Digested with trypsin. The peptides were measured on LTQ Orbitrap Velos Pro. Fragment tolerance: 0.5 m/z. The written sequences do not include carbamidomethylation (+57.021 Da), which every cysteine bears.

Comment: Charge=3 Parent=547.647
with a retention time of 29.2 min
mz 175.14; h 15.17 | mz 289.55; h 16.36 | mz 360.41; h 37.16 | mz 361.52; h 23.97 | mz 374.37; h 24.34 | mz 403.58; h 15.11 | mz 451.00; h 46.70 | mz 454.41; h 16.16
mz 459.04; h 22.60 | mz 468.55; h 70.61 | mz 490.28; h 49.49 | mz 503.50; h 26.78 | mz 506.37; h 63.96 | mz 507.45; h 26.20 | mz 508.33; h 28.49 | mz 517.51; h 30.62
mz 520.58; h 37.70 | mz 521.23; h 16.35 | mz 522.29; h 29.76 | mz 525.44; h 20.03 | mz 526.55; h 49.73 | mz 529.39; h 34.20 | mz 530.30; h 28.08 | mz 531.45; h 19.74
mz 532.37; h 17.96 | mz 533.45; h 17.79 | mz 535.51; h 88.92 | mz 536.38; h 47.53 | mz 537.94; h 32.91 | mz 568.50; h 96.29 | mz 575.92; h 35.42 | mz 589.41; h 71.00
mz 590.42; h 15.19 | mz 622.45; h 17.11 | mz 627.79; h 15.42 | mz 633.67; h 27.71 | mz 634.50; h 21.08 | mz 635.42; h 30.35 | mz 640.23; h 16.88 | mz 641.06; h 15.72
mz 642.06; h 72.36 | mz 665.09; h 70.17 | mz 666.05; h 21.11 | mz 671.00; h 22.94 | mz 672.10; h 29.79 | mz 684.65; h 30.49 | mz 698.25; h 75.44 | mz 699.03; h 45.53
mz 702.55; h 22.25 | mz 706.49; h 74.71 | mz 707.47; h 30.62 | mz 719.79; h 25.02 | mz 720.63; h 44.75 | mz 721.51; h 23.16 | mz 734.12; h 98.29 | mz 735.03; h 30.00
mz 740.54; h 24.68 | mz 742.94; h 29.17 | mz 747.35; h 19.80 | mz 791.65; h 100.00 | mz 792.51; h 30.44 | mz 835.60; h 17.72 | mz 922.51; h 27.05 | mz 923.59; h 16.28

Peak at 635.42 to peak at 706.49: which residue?
The spacing of 71.07 matches alanine (A), whose residue mass is 71.04.

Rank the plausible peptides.
RRPPVLSEAEFLAR (confidence 99%)

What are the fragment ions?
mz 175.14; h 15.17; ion y1 | mz 289.55; h 16.36; ion ? | mz 360.41; h 37.16; ion b6^2 | mz 361.52; h 23.97; ion ? | mz 374.37; h 24.34; ion ? | mz 403.58; h 15.11; ion ? | mz 451.00; h 46.70; ion ? | mz 454.41; h 16.16; ion ?
mz 459.04; h 22.60; ion ? | mz 468.55; h 70.61; ion b8^2 | mz 490.28; h 49.49; ion ? | mz 503.50; h 26.78; ion ? | mz 506.37; h 63.96; ion y4 | mz 507.45; h 26.20; ion ? | mz 508.33; h 28.49; ion ? | mz 517.51; h 30.62; ion ?
mz 520.58; h 37.70; ion ? | mz 521.23; h 16.35; ion ? | mz 522.29; h 29.76; ion ? | mz 525.44; h 20.03; ion ? | mz 526.55; h 49.73; ion ? | mz 529.39; h 34.20; ion ? | mz 530.30; h 28.08; ion ? | mz 531.45; h 19.74; ion ?
mz 532.37; h 17.96; ion ? | mz 533.45; h 17.79; ion ? | mz 535.51; h 88.92; ion ? | mz 536.38; h 47.53; ion ? | mz 537.94; h 32.91; ion ? | mz 568.50; h 96.29; ion b10^2 | mz 575.92; h 35.42; ion ? | mz 589.41; h 71.00; ion ?
mz 590.42; h 15.19; ion ? | mz 622.45; h 17.11; ion ? | mz 627.79; h 15.42; ion ? | mz 633.67; h 27.71; ion ? | mz 634.50; h 21.08; ion ? | mz 635.42; h 30.35; ion y5 | mz 640.23; h 16.88; ion ? | mz 641.06; h 15.72; ion ?
mz 642.06; h 72.36; ion b11^2 | mz 665.09; h 70.17; ion y12^2 | mz 666.05; h 21.11; ion ? | mz 671.00; h 22.94; ion ? | mz 672.10; h 29.79; ion ? | mz 684.65; h 30.49; ion ? | mz 698.25; h 75.44; ion b12^2 | mz 699.03; h 45.53; ion ?
mz 702.55; h 22.25; ion ? | mz 706.49; h 74.71; ion y6 | mz 707.47; h 30.62; ion y6 isotope | mz 719.79; h 25.02; ion ? | mz 720.63; h 44.75; ion ? | mz 721.51; h 23.16; ion ? | mz 734.12; h 98.29; ion b13^2 | mz 735.03; h 30.00; ion ?
mz 740.54; h 24.68; ion ? | mz 742.94; h 29.17; ion y13^2 | mz 747.35; h 19.80; ion ? | mz 791.65; h 100.00; ion ? | mz 792.51; h 30.44; ion ? | mz 835.60; h 17.72; ion y7 | mz 922.51; h 27.05; ion y8 | mz 923.59; h 16.28; ion y8 isotope

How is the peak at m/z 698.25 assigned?
mz=698.25; ion=b12^2; description=the first 12 residues (RRPPVLSEAEFL), charge 2+

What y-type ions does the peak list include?
y1, y4, y5, y6, y7, y8, y12 and y13.